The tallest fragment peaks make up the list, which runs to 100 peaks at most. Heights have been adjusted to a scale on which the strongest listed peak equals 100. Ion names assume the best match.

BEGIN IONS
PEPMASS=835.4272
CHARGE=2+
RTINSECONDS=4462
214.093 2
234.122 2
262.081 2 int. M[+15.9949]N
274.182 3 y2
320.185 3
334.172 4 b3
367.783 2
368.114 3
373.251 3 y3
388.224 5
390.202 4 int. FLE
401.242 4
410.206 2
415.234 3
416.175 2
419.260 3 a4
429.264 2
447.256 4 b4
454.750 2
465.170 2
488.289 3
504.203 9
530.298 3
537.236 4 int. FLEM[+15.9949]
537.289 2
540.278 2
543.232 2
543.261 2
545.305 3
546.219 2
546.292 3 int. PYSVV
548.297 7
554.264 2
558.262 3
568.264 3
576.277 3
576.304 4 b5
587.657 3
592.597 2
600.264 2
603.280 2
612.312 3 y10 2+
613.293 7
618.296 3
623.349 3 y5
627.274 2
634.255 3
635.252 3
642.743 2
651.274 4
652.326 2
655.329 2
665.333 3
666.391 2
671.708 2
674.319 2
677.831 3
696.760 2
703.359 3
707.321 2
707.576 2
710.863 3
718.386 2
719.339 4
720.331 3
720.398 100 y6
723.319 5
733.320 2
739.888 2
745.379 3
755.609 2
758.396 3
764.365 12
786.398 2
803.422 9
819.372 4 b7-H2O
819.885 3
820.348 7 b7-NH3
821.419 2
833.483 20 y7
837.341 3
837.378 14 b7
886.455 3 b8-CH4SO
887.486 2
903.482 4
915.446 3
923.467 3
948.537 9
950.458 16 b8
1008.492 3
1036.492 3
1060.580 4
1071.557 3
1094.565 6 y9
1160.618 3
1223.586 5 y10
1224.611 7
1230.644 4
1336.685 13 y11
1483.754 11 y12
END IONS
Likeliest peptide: SVFLEM[+15.9949]NIPYSVVR
Conf.: confident
Molecular formula: C76H120N18O22S; Backbone bonds with an ion: 9 of 13; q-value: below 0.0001; From protein: Complement C5 (C5, F1MY85)

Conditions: Taxon: Bos taurus. The protease used was trypsin. Run on timsTOF.